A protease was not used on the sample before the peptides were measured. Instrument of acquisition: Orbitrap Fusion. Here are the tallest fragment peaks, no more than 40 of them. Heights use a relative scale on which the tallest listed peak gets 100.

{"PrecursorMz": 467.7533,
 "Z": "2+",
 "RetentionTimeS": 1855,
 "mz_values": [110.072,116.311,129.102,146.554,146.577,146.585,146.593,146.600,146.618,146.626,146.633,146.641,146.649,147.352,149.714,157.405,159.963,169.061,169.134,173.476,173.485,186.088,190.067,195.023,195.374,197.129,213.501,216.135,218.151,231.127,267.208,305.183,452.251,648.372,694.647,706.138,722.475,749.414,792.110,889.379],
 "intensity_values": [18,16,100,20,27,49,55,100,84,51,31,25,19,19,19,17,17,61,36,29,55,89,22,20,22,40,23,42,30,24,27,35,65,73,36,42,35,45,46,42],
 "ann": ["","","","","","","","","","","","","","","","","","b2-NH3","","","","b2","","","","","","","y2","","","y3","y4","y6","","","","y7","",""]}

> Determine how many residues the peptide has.
A total of 9 residues.

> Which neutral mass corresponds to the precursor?
933.492 Da. Working: subtract the proton mass 1.00728 from the m/z, then multiply by 2.

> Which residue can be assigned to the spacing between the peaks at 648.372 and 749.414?
The gap amounts to 101.042; the matching residue is threonine (T) at residue mass 101.048.

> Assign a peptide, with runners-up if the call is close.
GQTPVFSKA - 0.99